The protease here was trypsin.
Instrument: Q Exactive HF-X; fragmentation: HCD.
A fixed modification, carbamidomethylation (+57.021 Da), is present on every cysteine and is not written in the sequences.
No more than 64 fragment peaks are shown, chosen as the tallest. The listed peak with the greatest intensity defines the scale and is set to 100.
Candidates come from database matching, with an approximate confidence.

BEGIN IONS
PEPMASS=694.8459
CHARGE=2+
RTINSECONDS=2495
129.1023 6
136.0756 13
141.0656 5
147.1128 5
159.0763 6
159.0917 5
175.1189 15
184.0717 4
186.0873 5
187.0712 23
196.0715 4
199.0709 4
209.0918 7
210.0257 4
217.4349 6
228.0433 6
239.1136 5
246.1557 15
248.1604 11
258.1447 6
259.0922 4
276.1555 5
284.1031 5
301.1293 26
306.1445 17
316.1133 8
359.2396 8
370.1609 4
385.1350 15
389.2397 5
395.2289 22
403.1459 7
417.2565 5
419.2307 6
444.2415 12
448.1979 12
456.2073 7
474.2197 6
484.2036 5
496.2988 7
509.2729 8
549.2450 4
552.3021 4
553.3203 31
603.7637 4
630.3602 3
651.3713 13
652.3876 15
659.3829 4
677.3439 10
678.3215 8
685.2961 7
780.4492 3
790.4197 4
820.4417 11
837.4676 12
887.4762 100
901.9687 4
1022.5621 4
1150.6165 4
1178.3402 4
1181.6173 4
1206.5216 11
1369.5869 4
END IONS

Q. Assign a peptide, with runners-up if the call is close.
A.
1. GEESVPMLEK(gg)R: 99%

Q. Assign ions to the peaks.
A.
mz,ion
175.1189,y1
417.2565,y2
659.3829,y4
790.4197,y5
887.4762,y6
444.2415,y6++
187.0712,b2
316.1133,b3
403.1459,b4
385.1350,b4-H2O
484.2036,b5-H2O
159.0763,a2

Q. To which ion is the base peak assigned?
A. The annotation at m/z 887.4762 is y6, which stands for the last 6 residues (PMLEKR), charge 1+.

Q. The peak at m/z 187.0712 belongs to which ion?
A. The m/z 187.0712 peak is b2, meaning the first 2 residues (GE), charge 1+.

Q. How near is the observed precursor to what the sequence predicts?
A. Calc. m/z 694.8456, error +0.5 ppm.